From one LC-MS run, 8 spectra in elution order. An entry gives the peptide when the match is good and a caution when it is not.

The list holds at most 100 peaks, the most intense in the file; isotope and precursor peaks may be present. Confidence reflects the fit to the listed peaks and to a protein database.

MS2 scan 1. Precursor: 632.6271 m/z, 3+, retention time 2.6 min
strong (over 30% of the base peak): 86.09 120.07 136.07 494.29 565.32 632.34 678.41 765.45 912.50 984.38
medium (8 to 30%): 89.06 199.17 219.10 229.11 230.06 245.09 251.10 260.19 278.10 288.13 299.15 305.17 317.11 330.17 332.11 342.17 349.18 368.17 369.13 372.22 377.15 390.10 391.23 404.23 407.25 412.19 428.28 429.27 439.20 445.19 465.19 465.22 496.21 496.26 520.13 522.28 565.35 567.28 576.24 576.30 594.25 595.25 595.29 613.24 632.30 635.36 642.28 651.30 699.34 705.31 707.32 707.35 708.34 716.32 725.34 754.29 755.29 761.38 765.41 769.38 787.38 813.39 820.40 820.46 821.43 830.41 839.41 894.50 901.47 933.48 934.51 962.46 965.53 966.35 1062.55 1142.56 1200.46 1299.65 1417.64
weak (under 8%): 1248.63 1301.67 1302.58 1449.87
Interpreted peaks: y(3) = 407.25, b(4) = 439.20, y(4) = 494.29, b(5) = 496.21, y(5) = 565.35, b(6) = 595.29, y(11)++ = 651.30, y(6) = 678.41, y(7) = 765.45, y(15)-H2O++ = 830.41, y(15)++ = 839.41, y(8)-H2O = 894.50, y(8) = 912.50, b(9)-H2O = 966.35, b(9) = 984.38, b(11)-H2O = 1200.46
Proposed sequence: FAYGGVC(cam)NN(deam)FSIASFLK
Match confidence: tentative, 55%
Could also be: FAYGGVC(cam)N(deam)NFSIASFLK [tentative, 40%]

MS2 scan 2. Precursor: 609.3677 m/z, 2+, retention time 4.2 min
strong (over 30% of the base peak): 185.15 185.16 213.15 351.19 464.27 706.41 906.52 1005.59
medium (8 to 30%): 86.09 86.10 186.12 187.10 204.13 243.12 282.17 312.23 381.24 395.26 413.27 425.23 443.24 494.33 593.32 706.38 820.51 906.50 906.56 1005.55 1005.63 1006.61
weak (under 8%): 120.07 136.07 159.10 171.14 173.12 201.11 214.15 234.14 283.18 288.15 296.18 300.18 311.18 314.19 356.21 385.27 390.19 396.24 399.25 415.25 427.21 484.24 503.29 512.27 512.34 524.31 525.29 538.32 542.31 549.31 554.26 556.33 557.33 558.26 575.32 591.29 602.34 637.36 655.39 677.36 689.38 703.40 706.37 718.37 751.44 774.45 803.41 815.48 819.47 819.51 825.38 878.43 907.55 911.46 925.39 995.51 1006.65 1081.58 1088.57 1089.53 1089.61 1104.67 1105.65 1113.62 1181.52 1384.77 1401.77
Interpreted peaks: a(2) = 185.16, b(3) = 312.23, int SILE = 443.24, b(5)-H2O = 494.33, b(5) = 512.34, y(4)-H2O = 575.32, y(4) = 593.32, y(5)-NH3 = 689.38, y(5) = 706.41, y(7) = 906.52, y(8) = 1005.59, y(9) = 1104.67
Proposed sequence: IVVSILEIFK(cam)
Match confidence: leaning, 65%
Could also be: none found

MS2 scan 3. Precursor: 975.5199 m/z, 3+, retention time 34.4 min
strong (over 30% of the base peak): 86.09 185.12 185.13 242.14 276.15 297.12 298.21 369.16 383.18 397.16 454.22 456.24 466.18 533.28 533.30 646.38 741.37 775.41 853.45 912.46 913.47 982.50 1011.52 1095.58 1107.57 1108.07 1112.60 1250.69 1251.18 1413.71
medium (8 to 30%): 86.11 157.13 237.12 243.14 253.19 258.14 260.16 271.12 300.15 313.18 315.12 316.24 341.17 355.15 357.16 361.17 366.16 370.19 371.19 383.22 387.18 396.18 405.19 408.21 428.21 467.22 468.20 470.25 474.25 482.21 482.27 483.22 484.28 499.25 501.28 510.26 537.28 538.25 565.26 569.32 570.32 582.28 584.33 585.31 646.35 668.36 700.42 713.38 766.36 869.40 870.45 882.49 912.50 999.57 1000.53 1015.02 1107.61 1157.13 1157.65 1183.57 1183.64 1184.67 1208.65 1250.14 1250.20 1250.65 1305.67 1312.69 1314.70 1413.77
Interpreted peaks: a(2) = 157.13, b(2) = 185.13, y(2) = 276.15, b(3) = 298.21, y(3)-H2O = 387.18, y(4) = 533.30, y(5) = 646.38, y(6) = 775.41, y(9)-NH3 = 1095.58, y(20)++ = 1107.61, y(9) = 1112.60, y(21)++ = 1157.13, y(10) = 1183.64, y(11) = 1312.69, y(12) = 1413.71
Proposed sequence: IALQNAVSVSSLLLTTEATVHEIKEEK selected as M+1
Match confidence: doubtful, 35%
Could also be: IALQN(deam)AVSVSSLLLTTEATVHEIKEEK [doubtful, 35%]; IALQ(deam)NAVSVSSLLLTTEATVHEIKEEK [doubtful, 15%]
Protein's organism: Helicobacter pylori

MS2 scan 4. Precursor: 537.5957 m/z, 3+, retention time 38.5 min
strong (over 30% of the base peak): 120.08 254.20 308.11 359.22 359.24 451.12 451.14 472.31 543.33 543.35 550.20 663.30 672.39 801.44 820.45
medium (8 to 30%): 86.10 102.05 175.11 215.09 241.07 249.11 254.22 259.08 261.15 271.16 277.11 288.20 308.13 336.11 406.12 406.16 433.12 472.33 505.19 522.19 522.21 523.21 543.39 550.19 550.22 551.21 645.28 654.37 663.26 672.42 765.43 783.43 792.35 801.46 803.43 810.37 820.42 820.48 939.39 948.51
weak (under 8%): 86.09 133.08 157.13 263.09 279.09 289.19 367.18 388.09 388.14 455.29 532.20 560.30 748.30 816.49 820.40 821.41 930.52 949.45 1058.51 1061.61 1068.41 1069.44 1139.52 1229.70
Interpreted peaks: L/I immonium = 86.10, b(2) = 279.09, y(3) = 359.24, b(3) = 451.14, y(4)-NH3 = 455.29, y(4) = 472.33, b(4)-H2O = 532.20, y(5) = 543.35, b(4) = 550.22, b(5)-H2O = 645.28, b(5) = 663.30, y(6) = 672.42, y(7)-H2O = 783.43, b(6)-H2O = 792.35, y(7) = 801.44, b(6) = 810.37, y(8) = 948.51, y(9) = 1061.61
Proposed sequence: DYD(cam)VLFEEAIALR
Match confidence: tentative, 45%
Could also be: (cam)-DYDVLFEEAIALR [doubtful, 20%]; D(cam)YDVLFEEAIALR [doubtful, 10%]

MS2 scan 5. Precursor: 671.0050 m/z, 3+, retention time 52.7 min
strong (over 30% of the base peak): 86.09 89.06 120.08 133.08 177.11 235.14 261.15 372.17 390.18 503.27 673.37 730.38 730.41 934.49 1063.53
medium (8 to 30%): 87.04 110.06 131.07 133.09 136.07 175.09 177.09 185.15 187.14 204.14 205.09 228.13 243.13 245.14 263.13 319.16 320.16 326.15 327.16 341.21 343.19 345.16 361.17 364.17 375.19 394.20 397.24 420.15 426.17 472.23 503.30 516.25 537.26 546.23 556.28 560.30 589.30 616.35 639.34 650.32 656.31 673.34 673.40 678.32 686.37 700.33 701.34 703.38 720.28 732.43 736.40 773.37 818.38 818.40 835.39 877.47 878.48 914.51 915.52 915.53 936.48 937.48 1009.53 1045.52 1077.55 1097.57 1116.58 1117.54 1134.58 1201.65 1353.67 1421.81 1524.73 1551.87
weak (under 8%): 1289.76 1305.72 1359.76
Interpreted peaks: L/I immonium = 86.09, y(2) = 204.14, b(2) = 263.13, int GGIL = 341.21, y(4) = 503.27, y(12)++ = 639.34, y(6) = 673.37, y(7) = 730.41, b(7)-NH3 = 818.40, y(8) = 877.47, y(9) = 934.49, y(10)-H2O = 1045.52, y(10) = 1063.53, b(9) = 1077.55, b(10)-H2O = 1116.58, b(10)-NH3 = 1117.54, b(10) = 1134.58
Proposed sequence: YVTLQETLEGFGGILE(cam)GK
Match confidence: doubtful, 35%
Could also be: none found

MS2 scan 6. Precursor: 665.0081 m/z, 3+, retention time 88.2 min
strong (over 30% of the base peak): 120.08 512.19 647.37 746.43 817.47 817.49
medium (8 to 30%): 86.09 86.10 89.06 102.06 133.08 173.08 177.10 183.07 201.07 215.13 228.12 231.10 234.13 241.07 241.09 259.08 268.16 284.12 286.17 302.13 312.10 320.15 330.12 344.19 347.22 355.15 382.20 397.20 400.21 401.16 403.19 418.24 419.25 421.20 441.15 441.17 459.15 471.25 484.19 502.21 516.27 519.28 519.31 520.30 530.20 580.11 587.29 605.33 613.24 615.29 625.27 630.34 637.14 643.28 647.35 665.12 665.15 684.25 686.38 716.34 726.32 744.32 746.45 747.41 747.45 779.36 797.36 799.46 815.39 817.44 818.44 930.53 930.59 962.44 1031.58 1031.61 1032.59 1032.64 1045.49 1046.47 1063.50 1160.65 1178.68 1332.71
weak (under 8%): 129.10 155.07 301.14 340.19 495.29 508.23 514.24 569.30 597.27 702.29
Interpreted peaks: no assignments
Proposed sequence: no confident match

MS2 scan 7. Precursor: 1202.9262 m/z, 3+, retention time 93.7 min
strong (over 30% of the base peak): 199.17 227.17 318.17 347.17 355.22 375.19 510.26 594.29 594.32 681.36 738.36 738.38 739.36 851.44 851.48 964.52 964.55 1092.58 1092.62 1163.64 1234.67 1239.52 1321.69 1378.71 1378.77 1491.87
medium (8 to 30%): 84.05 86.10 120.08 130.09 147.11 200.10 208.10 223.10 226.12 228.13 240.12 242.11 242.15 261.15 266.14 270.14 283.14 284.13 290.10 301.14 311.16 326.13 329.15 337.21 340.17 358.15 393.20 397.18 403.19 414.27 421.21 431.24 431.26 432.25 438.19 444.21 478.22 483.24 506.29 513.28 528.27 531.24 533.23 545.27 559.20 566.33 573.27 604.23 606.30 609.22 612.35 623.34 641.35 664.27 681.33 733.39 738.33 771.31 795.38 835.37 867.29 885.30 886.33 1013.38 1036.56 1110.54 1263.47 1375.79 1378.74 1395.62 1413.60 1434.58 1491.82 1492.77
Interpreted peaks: y(1)-NH3 = 130.09, int GAI = 242.15, y(2) = 261.15, int LGSY = 421.21, y(4) = 431.26, b(5) = 566.33, y(5) = 594.32, y(6) = 681.36, y(7) = 738.38, b(9) = 851.44, y(9) = 964.55, y(11) = 1092.62, y(12) = 1163.64, y(13) = 1234.67, y(14) = 1321.69, y(15) = 1378.74, b(15)-NH3 = 1395.62, y(16) = 1491.82
Proposed sequence: LIQPNNGGGGSNESSGFGLGSAILGSAAGAILGSYIGNK selected as M+1
Match confidence: tentative, 40%
Could also be: LIQPNNGGGGSN(deam)ESSGFGLGSAILGSAAGAILGSYIGNK [doubtful, 30%]; LIQPNN(deam)GGGGSNESSGFGLGSAILGSAAGAILGSYIGNK [doubtful, 15%]

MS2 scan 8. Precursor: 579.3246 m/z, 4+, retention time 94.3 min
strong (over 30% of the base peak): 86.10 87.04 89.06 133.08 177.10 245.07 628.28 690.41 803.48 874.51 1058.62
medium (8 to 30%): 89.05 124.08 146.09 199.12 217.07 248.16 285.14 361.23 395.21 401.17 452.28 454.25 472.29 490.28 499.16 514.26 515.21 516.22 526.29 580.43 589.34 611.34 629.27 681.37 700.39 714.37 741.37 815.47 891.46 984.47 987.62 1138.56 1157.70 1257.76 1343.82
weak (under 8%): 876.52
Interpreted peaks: L/I immonium = 86.10, y(2) = 248.16, b(4) = 401.17, y(4)-H2O = 472.29, y(4) = 490.28, b(5) = 515.21, b(5) M+1 = 516.22, y(5) = 589.34, y(6) = 690.41, b(7) = 741.37, y(7) = 803.48, y(8) = 874.51, y(9) = 987.62, y(10) = 1058.62, b(11)-H2O = 1138.56, y(11) = 1157.70, y(13) = 1343.82
Proposed sequence: DEVGNIITQSVVALAITVELTK selected as M+1
Match confidence: fairly confident, 90%
Could also be: none found
Backbone bonds with an ion: 13 of 21
Stretches of unproven order: D1-G4, T8-Q9, S10-V11, E19-L20, T21-K22

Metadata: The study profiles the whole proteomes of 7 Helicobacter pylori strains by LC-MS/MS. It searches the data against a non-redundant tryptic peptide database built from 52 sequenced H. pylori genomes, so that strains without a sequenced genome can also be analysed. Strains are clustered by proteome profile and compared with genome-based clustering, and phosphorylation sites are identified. Sample details: organism: Helicobacter pylori. Proteolytic enzyme: trypsin.